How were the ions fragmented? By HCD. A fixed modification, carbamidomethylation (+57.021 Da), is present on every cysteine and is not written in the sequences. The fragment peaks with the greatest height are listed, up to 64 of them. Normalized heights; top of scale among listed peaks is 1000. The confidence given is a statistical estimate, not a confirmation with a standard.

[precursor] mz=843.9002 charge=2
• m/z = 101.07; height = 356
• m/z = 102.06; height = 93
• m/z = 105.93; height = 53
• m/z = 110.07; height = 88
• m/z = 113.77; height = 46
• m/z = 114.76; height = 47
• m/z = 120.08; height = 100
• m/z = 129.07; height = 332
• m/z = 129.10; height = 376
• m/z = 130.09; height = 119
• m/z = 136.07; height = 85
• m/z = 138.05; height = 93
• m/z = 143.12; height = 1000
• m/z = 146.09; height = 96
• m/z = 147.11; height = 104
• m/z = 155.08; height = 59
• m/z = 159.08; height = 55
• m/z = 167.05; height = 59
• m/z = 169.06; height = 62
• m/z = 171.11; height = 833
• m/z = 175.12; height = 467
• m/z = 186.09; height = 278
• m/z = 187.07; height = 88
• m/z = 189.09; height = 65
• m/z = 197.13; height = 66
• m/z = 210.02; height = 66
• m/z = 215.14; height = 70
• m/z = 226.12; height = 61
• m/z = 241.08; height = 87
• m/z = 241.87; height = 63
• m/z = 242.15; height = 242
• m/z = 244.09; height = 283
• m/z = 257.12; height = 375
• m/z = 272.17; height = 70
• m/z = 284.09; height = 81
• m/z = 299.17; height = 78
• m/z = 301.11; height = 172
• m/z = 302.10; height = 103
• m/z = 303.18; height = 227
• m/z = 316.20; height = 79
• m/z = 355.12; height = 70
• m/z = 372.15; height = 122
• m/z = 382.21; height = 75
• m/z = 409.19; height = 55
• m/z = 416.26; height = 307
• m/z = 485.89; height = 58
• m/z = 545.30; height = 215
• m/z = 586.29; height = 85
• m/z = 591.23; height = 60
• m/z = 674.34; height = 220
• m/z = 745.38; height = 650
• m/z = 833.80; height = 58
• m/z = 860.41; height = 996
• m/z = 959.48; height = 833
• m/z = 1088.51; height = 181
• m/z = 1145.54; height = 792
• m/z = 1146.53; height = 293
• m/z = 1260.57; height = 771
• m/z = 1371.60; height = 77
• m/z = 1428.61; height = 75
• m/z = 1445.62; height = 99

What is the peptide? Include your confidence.
AVAGQDGEVDAEELQR
Estimated probability: 99%
Next best: none

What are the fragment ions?
143.12 a2, 860.41 y7, 959.48 y8, 171.11 b2, 1145.54 y10, 1260.57 y11, 745.38 y6, 175.12 y1, 257.12 int. AGQ, 101.07 immonium Q, 129.07 int. AG, 416.26 y3, 244.09 int. QD, 186.09 int. GQ, 242.15 b3, 303.18 y2, 674.34 y5, 545.30 y4, 1088.51 y9, 301.11 int. GQD, 372.15 int. AGQD, 302.10 int. DGE, 102.06 immonium E, 187.07 int. GE, 284.09 int. DGE-H2O, 299.17 b4, 1371.60 y12-NH3, 1428.61 y13-NH3, 169.06 int. GE-H2O, 159.08 int. GE-CO

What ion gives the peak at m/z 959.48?
m/z 959.48 is due to y8, that is, the last 8 residues (VDAEELQR), charge 1+.

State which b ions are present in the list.
b2, b3 and b4.